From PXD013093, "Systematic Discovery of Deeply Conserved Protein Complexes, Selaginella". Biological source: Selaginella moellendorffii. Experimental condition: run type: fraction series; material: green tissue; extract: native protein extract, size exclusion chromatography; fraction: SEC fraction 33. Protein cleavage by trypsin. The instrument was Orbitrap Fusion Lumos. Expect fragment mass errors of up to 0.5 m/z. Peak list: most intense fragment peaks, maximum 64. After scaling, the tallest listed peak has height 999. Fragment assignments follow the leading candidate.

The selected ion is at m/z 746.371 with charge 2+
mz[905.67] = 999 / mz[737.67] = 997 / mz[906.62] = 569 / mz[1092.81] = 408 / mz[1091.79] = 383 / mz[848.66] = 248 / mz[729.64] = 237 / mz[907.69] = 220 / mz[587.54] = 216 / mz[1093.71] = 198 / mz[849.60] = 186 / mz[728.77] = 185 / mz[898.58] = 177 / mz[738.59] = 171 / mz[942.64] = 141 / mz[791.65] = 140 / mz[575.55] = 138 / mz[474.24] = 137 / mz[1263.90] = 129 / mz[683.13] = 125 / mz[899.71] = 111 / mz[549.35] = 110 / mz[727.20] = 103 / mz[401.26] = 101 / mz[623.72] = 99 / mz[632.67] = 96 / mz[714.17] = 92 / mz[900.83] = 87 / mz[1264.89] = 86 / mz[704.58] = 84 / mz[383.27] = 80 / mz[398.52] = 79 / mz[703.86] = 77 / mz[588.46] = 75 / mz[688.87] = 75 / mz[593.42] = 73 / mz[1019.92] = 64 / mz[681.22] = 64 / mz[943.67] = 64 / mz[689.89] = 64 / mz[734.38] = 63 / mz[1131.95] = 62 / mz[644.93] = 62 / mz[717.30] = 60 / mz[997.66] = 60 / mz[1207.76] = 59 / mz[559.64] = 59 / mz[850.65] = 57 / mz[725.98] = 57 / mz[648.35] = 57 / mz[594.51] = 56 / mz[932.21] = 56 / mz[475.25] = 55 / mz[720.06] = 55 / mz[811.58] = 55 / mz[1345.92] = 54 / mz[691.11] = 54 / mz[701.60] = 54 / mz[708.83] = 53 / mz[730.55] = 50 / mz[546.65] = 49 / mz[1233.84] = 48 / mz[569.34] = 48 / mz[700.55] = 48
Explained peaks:
mz,ion
575.55,y5
704.58,y6 +E
791.65,y7 +S
848.66,y8 +G
905.67,y9 +G
1091.79,y10 +W
546.65,y10++
1263.90,y12 +GD
632.67,y12++
401.26,b4
587.54,b5 +W
701.60,b7 +GG
1345.92,b13
623.72,y12-H2O++
383.27,b4-H2O
569.34,b5-H2O
737.67,parent-H2O++
588.46,b5 isotope
906.62,y9 isotope
1264.89,y12 isotope
Proposed sequence: IDGDWGGSETLTLK
Probability: 0.99
Lower-ranked matches: none found
Modified residues: none | Calculated mass: 1490.7253 Da | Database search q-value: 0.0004 | Order not fixed by the main ion series: I1-D2, G3-D4, T10-L13